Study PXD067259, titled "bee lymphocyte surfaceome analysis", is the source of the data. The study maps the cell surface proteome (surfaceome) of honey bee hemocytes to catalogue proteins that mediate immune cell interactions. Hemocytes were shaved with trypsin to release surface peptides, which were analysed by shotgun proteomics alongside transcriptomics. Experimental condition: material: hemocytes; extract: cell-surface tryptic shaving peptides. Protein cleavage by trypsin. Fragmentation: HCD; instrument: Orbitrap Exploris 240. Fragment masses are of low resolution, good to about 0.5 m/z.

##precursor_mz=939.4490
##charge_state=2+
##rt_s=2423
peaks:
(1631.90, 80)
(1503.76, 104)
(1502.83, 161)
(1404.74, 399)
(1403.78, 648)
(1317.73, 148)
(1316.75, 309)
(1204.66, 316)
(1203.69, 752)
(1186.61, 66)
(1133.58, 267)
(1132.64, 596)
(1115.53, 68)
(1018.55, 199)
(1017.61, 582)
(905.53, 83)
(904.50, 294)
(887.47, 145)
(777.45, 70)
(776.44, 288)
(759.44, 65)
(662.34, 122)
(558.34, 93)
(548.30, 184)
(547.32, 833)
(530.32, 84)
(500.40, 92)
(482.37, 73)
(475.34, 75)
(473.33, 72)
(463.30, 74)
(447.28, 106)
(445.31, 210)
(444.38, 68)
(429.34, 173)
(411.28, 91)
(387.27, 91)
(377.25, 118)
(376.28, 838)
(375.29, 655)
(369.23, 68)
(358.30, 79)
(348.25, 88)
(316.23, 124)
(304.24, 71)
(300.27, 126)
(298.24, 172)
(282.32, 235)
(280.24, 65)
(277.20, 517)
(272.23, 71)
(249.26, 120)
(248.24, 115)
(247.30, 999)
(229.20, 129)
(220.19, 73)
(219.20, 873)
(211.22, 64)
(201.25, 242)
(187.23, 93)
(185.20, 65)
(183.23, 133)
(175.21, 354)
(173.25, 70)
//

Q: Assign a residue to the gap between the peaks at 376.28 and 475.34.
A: The distance between the peaks is 99.06, which fits the residue mass of valine (V), 99.07.

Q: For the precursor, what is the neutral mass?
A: Neutral mass: 1876.883 Da; formula: (m/z − 1.00728) × 2.

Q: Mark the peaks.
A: 175.21 y1, 219.20 a2, 229.20 b2-H2O, 247.30 b2, 304.24 y2, 348.25 a3, 375.29 y3, 376.28 b3, 377.25 b3 isotope, 447.28 a4, 473.33 y4-NH3, 475.34 b4, 500.40 y9-H2O++, 530.32 y5-NH3, 547.32 y5, 548.30 y5 isotope, 662.34 y6, 759.44 y7-NH3, 776.44 y7, 777.45 y7 isotope, 887.47 y8-NH3, 904.50 y8, 905.53 y8 isotope, 1017.61 y9, 1018.55 y9 isotope, 1115.53 y10-NH3, 1132.64 y10, 1133.58 y10 isotope, 1186.61 y11-NH3, 1203.69 y11, 1204.66 y11 isotope, 1316.75 y12, 1317.73 y12 isotope, 1403.78 y13, 1404.74 y13 isotope, 1502.83 y14, 1631.90 y15

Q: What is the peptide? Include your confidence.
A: VFEVSLADLQNDGDAER (very high)

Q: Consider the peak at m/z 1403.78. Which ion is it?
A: At m/z 1403.78 the ion is y13, which denotes the last 13 residues (SLADLQNDGDAER), charge 1+.

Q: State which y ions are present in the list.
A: y1, y2, y3, y5, y6, y7, y8, y9, y10, y11, y12, y13, y14 and y15.